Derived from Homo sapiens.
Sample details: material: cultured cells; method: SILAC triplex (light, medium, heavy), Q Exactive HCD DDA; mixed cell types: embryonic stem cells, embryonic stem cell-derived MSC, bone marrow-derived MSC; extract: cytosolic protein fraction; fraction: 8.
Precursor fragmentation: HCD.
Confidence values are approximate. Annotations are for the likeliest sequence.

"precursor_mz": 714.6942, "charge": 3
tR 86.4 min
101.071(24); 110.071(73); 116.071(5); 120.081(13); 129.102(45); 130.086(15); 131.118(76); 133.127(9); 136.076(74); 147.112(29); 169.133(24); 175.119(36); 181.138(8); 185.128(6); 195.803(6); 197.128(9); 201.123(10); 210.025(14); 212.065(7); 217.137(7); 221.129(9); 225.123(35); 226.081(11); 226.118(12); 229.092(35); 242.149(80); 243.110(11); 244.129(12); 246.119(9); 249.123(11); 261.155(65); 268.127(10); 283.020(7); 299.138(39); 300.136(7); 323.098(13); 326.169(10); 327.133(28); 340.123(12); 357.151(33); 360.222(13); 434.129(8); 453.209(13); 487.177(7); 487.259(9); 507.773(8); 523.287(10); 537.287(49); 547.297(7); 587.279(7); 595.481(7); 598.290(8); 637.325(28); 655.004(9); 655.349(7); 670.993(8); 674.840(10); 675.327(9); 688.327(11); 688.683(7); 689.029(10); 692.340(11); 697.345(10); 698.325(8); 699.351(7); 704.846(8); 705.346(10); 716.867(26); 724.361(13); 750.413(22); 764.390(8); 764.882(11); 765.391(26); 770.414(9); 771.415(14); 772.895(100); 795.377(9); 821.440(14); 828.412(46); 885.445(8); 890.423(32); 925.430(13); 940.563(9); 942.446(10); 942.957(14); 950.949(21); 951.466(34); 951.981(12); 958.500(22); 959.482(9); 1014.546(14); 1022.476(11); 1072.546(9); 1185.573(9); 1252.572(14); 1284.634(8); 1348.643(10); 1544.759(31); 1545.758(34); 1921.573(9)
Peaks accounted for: 147.112 y1, 261.155 y2, 360.222 y3, 523.287 y4, 637.325 y5, 750.413 y6, 821.440 y7, 958.500 y8, 1072.546 y9, 1348.643 y11, 674.840 y11(2+), 724.361 y12(2+), 1544.759 y13, 772.895 y13(2+), 950.949 y16(2+), 242.149 b2, 598.290 b5, 129.102 y1-H2O, 130.086 y1-NH3, 244.129 y2-NH3, 764.390 y13-NH3(2+), 828.412 y14-NH3(2+), 885.445 y15-NH3(2+), 942.446 y16-NH3(2+), 225.123 b2-NH3, 453.209 b4-NH3, 688.327 b12-NH3(2+), 169.133 internal-PV-CO, 185.128 internal-AI, 197.128 internal-PV, 226.118 internal-QP, 229.092 internal-NN, 243.110 internal-QN, 326.169 internal-PVE, 357.151 internal-QNN, 587.279 internal-PVEFN, 101.071 immonium Q, 110.071 immonium H, 120.081 immonium F, 136.076 immonium Y, 1545.758 y13 iso1
Peptide matches:
- LQNNQPVEFNHAINYVNK, very high, 99%
Formula: C95H144N28O29
Theoretical neutral mass: 2141.0654 Da
Error: -2.2 ppm
Intensity explained: 56%
Bond coverage: 13 of 17
Protein match: Paired amphipathic helix protein Sin3a (SIN3A, Q96ST3)
Species: Homo sapiens
Neutral mass: 2141.061 Da
Order not shown by the fragments: L1-Q2, N3-Q5, E8-F9